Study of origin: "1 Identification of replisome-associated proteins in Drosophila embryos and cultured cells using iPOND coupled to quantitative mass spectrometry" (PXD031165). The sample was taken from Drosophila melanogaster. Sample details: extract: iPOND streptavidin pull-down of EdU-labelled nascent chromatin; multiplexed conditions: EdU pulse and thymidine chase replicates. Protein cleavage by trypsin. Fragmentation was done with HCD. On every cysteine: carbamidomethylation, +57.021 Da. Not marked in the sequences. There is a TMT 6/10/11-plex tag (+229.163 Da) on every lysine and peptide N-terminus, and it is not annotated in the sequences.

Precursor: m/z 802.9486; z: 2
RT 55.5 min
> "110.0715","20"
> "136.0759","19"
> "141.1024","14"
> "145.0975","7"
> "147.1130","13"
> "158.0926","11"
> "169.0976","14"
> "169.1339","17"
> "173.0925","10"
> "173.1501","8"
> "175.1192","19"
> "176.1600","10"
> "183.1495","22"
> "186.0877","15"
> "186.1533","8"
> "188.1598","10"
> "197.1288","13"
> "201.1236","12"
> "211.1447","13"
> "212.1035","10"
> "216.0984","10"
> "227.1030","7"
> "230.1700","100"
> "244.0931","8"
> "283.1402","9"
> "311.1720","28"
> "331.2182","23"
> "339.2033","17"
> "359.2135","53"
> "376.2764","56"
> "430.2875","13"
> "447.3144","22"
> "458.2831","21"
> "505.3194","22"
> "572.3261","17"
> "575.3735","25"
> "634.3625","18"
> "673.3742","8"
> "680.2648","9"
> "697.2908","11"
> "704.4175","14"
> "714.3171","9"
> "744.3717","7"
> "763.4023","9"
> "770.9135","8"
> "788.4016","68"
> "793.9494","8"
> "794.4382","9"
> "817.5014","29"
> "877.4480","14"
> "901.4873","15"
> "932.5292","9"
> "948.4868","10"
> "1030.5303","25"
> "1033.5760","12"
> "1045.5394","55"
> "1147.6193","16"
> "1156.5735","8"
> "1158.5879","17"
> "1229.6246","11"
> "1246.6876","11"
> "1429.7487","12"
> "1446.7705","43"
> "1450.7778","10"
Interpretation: EVNTDLEQAK
Confidence: confident
Modified residues: only the fixed ones
Chemical formula: C63[13C]8H119N15[15N]2O24
Precursor mass error: +0.2 ppm
Intensity explained: 51%
Cleavages seen: 9 of 9
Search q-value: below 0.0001
Order taken from the database: none
Fragment matches: int NT = 216.0984, intact tag = 230.1700, a1 = 331.2182, b1 = 359.2135, y1 = 376.2764, a2 = 430.2875, y2 = 447.3144, b2 = 458.2831, b3 = 572.3261, y3 = 575.3735, b4 = 673.3742, y4 = 704.4175, b5 = 788.4016, p-H2O²⁺ = 793.9494, p-NH3²⁺ = 794.4382, y5 = 817.5014, b6 = 901.4873, y6 = 932.5292, b7 = 1030.5303, y7 = 1033.5760, y8 = 1147.6193, b8 = 1158.5879, b9 = 1229.6246, y9 = 1246.6876